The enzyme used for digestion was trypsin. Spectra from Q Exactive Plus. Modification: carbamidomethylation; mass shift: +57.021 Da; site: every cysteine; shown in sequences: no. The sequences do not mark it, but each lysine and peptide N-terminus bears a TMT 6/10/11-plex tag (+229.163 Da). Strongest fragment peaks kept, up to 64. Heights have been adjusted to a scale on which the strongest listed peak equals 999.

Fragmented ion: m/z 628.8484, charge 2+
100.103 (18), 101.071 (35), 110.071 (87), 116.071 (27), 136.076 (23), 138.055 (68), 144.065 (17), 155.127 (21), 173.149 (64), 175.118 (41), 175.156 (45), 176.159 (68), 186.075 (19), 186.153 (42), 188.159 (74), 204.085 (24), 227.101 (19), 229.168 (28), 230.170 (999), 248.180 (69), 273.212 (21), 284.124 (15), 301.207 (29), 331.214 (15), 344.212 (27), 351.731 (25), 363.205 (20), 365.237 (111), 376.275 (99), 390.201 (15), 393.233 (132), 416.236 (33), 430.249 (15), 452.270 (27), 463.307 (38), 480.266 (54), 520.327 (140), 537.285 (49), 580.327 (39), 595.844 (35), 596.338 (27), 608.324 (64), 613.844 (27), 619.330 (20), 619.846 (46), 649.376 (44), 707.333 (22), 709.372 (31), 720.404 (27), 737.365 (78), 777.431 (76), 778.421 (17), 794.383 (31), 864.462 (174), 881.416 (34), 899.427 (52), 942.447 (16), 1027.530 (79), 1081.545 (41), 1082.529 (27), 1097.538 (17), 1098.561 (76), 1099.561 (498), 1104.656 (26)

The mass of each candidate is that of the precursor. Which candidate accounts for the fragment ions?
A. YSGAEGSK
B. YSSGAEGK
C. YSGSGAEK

A, i.e. YSGAEGSK. Number of matched b and y ions: 14 for A, 6 for B and 8 for C.

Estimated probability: 0.99
Peak identities: 136.076 [imm Y]; 230.170 [tag ion]; 365.237 [a1]; 376.275 [y1]; 393.233 [b1]; 452.270 [a2]; 463.307 [y2]; 480.266 [b2]; 520.327 [y3]; 537.285 [b3]; 580.327 [a4]; 608.324 [b4]; 619.846 [precursor-H2O 2+]; 649.376 [y4]; 709.372 [a5]; 720.404 [y5]; 737.365 [b5]; 777.431 [y6]; 794.383 [b6]; 864.462 [y7]; 881.416 [b7]